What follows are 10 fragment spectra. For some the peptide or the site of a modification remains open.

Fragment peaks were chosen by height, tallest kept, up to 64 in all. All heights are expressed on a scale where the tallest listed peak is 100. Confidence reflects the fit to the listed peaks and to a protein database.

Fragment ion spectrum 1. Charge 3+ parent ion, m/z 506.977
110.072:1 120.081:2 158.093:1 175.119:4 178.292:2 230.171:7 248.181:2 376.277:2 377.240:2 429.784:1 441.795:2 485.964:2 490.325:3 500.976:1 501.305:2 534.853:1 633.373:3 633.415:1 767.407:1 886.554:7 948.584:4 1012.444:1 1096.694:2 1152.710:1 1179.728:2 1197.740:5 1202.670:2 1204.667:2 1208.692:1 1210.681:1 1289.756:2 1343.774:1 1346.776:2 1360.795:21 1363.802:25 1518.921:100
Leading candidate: (+229.16)-NQGK(+229.16)PLTFR (confidence 0.90)
Matched peaks:
110.072 1 n/a
120.081 2 immonium F
158.093 1 y1-NH3
175.119 4 y1
178.292 2 n/a
230.171 7 tag ion
248.181 2 n/a
376.277 2 n/a
377.240 2 n/a
429.784 1 n/a
441.795 2 n/a
485.964 2 n/a
490.325 3 n/a
500.976 1 p-H2O^3
501.305 2 p-NH3^3
534.853 1 n/a
633.373 3 y5
633.415 1 n/a
767.407 1 n/a
886.554 7 b4
948.584 4 n/a
1012.444 1 n/a
1096.694 2 b6
1152.710 1 n/a
1179.728 2 b7-H2O
1197.740 5 b7
1202.670 2 n/a
1204.667 2 n/a
1208.692 1 n/a
1210.681 1 n/a
1289.756 2 n/a
1343.774 1 n/a
1346.776 2 n/a
1360.795 21 n/a
1363.802 25 n/a
1518.921 100 p

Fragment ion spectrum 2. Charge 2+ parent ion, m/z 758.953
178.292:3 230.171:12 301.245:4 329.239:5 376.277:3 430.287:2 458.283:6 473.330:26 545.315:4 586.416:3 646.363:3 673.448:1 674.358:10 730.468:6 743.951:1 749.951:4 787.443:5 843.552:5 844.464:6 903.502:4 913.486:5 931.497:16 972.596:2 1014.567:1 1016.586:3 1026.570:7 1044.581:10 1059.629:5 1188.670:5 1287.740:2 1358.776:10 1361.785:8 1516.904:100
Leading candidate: (+229.16)-VESELGSLPK(+229.16) (confidence 0.99)
Matched peaks:
178.292 3 n/a
230.171 12 tag ion
301.245 4 a1
329.239 5 b1
376.277 3 y1
430.287 2 a2
458.283 6 b2
473.330 26 y2
545.315 4 b3
586.416 3 y3
646.363 3 a4
673.448 1 y4
674.358 10 b4
730.468 6 y5
743.951 1 n/a
749.951 4 p-H2O^2
787.443 5 b5
843.552 5 y6
844.464 6 b6
903.502 4 a7
913.486 5 b7-H2O
931.497 16 b7
972.596 2 y7
1014.567 1 n/a
1016.586 3 a8
1026.570 7 b8-H2O
1044.581 10 b8
1059.629 5 y8
1188.670 5 y9
1287.740 2 n/a
1358.776 10 n/a
1361.785 8 n/a
1516.904 100 p

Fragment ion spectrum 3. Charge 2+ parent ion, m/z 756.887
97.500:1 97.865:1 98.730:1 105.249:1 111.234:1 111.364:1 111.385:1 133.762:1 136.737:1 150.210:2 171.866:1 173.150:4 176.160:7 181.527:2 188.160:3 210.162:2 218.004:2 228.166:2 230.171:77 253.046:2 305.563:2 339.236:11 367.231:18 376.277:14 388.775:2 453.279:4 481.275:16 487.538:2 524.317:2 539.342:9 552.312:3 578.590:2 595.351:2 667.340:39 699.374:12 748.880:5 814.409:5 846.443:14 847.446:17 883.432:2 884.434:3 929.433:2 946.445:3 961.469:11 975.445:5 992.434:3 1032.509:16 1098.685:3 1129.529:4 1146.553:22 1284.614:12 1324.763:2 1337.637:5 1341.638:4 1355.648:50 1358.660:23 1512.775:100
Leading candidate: (+229.16)-HNADFC(+57.02)YK(+229.16) (confidence 0.99)
Matched peaks:
97.500 1 n/a
97.865 1 n/a
98.730 1 n/a
105.249 1 n/a
111.234 1 n/a
111.364 1 n/a
111.385 1 n/a
133.762 1 n/a
136.737 1 n/a
150.210 2 n/a
171.866 1 n/a
173.150 4 n/a
176.160 7 n/a
181.527 2 n/a
188.160 3 n/a
210.162 2 n/a
218.004 2 n/a
228.166 2 n/a
230.171 77 tag ion
253.046 2 n/a
305.563 2 n/a
339.236 11 a1
367.231 18 b1
376.277 14 y1
388.775 2 n/a
453.279 4 a2
481.275 16 b2
487.538 2 n/a
524.317 2 a3
539.342 9 y2
552.312 3 b3
578.590 2 n/a
595.351 2 n/a
667.340 39 b4
699.374 12 y3
748.880 5 n/a
814.409 5 b5
846.443 14 y4
847.446 17 n/a
883.432 2 n/a
884.434 3 n/a
929.433 2 n/a
946.445 3 n/a
961.469 11 y5
975.445 5 n/a
992.434 3 n/a
1032.509 16 y6
1098.685 3 n/a
1129.529 4 y7-NH3
1146.553 22 y7
1284.614 12 n/a
1324.763 2 n/a
1337.637 5 n/a
1341.638 4 n/a
1355.648 50 n/a
1358.660 23 n/a
1512.775 100 p

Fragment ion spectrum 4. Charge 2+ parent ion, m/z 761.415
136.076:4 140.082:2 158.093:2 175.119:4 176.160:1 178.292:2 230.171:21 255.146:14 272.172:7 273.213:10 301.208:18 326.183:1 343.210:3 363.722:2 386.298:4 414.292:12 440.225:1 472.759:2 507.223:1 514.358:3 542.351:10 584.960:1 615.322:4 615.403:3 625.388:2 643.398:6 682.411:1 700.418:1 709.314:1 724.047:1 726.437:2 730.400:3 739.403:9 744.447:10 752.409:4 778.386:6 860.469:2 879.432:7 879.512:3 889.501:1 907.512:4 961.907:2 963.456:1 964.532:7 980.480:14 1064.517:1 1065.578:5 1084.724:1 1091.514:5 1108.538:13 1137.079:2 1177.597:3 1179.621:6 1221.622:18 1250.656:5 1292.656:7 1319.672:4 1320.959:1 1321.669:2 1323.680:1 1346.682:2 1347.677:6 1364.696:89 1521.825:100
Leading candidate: (+229.16)-ALQTTYGTNAPR (confidence 0.99)
Matched peaks:
136.076 4 immonium Y
140.082 2 n/a
158.093 2 y1-NH3
175.119 4 y1
176.160 1 n/a
178.292 2 n/a
230.171 21 tag ion
255.146 14 y2-NH3
272.172 7 y2
273.213 10 a1
301.208 18 b1
326.183 1 y3-NH3
343.210 3 y3
363.722 2 n/a
386.298 4 a2
414.292 12 b2
440.225 1 y8^2
472.759 2 n/a
507.223 1 n/a
514.358 3 a3
542.351 10 b3
584.960 1 n/a
615.322 4 y6
615.403 3 a4
625.388 2 b4-H2O
643.398 6 b4
682.411 1 n/a
700.418 1 n/a
709.314 1 n/a
724.047 1 n/a
726.437 2 b5-H2O
730.400 3 n/a
739.403 9 n/a
744.447 10 b5
752.409 4 p-H2O^2
778.386 6 y7
860.469 2 n/a
879.432 7 y8
879.512 3 a6
889.501 1 b6-H2O
907.512 4 b6
961.907 2 n/a
963.456 1 y9-NH3
964.532 7 b7
980.480 14 y9
1064.517 1 n/a
1065.578 5 b8
1084.724 1 n/a
1091.514 5 y10-NH3
1108.538 13 y10
1137.079 2 n/a
1177.597 3 n/a
1179.621 6 b9
1221.622 18 y11
1250.656 5 b10
1292.656 7 n/a
1319.672 4 n/a
1320.959 1 n/a
1321.669 2 n/a
1323.680 1 n/a
1346.682 2 n/a
1347.677 6 n/a
1364.696 89 n/a
1521.825 100 p

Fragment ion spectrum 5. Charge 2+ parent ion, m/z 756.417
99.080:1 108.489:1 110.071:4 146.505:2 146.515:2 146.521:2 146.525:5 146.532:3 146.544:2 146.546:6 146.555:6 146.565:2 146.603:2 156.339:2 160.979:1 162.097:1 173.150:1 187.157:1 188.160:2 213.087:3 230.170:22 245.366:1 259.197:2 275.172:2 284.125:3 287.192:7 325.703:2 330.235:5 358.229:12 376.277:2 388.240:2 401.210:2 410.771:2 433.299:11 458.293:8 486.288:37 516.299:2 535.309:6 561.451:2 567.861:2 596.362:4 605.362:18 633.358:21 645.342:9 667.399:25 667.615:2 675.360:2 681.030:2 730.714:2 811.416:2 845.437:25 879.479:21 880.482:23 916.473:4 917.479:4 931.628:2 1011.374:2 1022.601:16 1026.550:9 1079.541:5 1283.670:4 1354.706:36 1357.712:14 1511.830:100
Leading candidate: (+229.16)-GAQFPDAYGK(+229.16) (confidence 0.99)
Matched peaks:
99.080 1 n/a
108.489 1 n/a
110.071 4 n/a
146.505 2 n/a
146.515 2 n/a
146.521 2 n/a
146.525 5 n/a
146.532 3 n/a
146.544 2 n/a
146.546 6 n/a
146.555 6 n/a
146.565 2 n/a
146.603 2 n/a
156.339 2 n/a
160.979 1 n/a
162.097 1 n/a
173.150 1 n/a
187.157 1 n/a
188.160 2 n/a
213.087 3 n/a
230.170 22 tag ion
245.366 1 n/a
259.197 2 a1
275.172 2 n/a
284.125 3 int(PDA)
287.192 7 b1
325.703 2 n/a
330.235 5 a2
358.229 12 b2
376.277 2 y1
388.240 2 n/a
401.210 2 n/a
410.771 2 n/a
433.299 11 y2
458.293 8 a3
486.288 37 b3
516.299 2 n/a
535.309 6 n/a
561.451 2 n/a
567.861 2 n/a
596.362 4 y3
605.362 18 a4
633.358 21 b4
645.342 9 n/a
667.399 25 y4
667.615 2 n/a
675.360 2 n/a
681.030 2 n/a
730.714 2 n/a
811.416 2 n/a
845.437 25 b6
879.479 21 y6
880.482 23 y6+i
916.473 4 b7
917.479 4 b7+i
931.628 2 n/a
1011.374 2 n/a
1022.601 16 n/a
1026.550 9 y7
1079.541 5 b8
1283.670 4 n/a
1354.706 36 n/a
1357.712 14 n/a
1511.830 100 p

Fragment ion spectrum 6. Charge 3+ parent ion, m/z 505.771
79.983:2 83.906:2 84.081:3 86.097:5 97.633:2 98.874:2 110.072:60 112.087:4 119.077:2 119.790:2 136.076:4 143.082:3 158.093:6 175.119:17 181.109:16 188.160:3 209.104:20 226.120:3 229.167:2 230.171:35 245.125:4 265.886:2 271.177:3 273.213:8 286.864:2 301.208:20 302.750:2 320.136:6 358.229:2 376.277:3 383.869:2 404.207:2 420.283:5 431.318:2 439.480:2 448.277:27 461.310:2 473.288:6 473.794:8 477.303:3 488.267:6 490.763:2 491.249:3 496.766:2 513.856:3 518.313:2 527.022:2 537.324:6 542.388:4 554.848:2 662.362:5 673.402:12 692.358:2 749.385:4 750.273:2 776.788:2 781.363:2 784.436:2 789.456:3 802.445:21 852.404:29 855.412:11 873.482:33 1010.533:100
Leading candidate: no confident match

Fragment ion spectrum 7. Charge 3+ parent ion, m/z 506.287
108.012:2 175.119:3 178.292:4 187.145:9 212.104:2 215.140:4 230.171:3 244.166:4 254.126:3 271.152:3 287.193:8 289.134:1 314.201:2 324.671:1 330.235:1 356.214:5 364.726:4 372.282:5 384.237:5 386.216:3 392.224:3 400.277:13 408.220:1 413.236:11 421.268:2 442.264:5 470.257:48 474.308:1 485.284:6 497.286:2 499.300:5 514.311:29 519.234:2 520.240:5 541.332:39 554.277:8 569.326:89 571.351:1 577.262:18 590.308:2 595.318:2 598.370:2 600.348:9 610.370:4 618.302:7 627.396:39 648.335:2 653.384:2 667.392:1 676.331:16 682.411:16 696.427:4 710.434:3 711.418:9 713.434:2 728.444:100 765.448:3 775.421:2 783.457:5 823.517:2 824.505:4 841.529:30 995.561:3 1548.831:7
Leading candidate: no confident match

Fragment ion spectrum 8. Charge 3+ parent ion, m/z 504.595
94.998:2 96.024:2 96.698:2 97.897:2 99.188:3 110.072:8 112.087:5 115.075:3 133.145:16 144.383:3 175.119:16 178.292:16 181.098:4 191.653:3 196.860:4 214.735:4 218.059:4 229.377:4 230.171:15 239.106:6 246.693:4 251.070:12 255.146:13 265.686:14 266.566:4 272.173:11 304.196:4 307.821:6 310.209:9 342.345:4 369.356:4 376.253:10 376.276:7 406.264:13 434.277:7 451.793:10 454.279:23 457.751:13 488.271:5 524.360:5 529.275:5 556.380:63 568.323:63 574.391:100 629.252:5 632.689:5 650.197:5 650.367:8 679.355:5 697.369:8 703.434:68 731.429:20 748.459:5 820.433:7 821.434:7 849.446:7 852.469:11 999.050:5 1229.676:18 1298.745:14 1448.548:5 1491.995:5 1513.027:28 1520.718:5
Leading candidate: no peptide assigned

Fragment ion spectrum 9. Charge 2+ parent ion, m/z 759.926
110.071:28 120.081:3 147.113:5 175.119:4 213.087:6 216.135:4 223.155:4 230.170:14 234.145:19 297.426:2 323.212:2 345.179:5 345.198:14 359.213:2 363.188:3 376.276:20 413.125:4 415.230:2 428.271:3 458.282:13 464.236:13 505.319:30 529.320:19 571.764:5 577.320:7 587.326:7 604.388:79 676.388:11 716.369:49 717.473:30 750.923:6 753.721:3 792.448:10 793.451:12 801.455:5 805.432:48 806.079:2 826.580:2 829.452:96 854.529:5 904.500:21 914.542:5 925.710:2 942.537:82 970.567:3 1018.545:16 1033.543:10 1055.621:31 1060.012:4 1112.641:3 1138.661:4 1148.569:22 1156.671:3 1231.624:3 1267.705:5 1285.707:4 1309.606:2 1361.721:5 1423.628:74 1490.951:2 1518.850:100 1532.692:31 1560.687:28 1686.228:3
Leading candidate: no confident match

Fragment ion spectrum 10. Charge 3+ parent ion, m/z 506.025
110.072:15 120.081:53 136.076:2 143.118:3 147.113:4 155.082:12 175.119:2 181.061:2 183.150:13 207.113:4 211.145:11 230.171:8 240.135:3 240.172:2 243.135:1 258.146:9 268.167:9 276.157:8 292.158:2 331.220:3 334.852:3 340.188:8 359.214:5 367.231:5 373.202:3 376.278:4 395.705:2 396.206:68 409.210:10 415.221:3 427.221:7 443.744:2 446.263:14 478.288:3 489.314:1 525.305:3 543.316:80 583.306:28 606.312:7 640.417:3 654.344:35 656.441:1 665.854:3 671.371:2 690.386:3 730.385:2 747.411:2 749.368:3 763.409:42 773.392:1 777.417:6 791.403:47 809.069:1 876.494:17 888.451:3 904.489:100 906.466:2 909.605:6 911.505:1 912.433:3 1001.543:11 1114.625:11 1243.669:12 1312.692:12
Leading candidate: no reliable match

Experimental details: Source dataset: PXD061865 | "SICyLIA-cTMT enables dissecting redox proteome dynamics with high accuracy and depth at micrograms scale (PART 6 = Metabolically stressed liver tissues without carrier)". The sample material stems from Mus musculus. Experimental condition: strain: C57BL/6J background; material: liver; tmt channels: wild type and ob/ob mouse livers. The protease used was trypsin. Mass spectrometer: Orbitrap Fusion Lumos. These are deconvoluted peaks, so an ion of higher charge, the precursor included, can appear at its 1+ m/z.